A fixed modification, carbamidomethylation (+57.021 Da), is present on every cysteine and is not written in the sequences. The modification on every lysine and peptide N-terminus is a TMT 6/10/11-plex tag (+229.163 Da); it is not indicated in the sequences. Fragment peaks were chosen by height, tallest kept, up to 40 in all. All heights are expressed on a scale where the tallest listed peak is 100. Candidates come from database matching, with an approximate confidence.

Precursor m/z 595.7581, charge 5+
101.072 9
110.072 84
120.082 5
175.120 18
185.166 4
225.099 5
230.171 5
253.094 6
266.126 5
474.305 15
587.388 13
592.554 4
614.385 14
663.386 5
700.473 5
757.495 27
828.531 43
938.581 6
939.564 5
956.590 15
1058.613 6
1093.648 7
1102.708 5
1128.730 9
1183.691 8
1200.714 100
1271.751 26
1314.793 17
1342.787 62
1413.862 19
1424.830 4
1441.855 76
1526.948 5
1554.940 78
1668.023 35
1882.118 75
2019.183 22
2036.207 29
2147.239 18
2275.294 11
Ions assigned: imm. Q at 101.072; imm. H at 110.072; y1 at 175.120; internal DH-CO at 225.099; tag ion at 230.171; internal DH at 253.094; internal HQ at 266.126; y4 at 474.305; y5 at 587.388; b3 at 614.385; b8-NH3++ at 663.386; y6 at 700.473; y7 at 757.495; y8 at 828.531; y9-H2O at 938.581; y9-NH3 at 939.564; y9 at 956.590; y10 at 1093.648; b6-NH3 at 1183.691; b6 at 1200.714; b7 at 1271.751; a8 at 1314.793; b8 at 1342.787; a9 at 1413.862; b9-NH3 at 1424.830; b9 at 1441.855; a10 at 1526.948; b10 at 1554.940; b11 at 1668.023; b13 at 1882.118; b14 at 2019.183; b15 at 2147.239; b17 at 2275.294
Candidates, best first:
1) RLDKNDAAVLLVDHQAGLLSLVR | 0.99
PTMs: only the fixed ones
Formula: C126[13C]8H230N36[15N]2O37
Calculated mass: 2973.7493 Da
Precursor error: +1.6 ppm
Bonds covered: 15 of 22
Protein match: Hydrolase (H16_A0619, Q0KE04)
Location: 7-29
Taxon: Cupriavidus necator
Neutral mass: 2973.754 Da

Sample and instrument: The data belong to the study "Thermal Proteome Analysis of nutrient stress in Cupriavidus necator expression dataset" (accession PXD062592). Biological source: Cupriavidus necator H16. Conditions of this sample: strain: H16; material: cells. Proteolysis was carried out with trypsin. Recorded on Q Exactive. These are deconvoluted peaks, so an ion of higher charge, the precursor included, can appear at its 1+ m/z.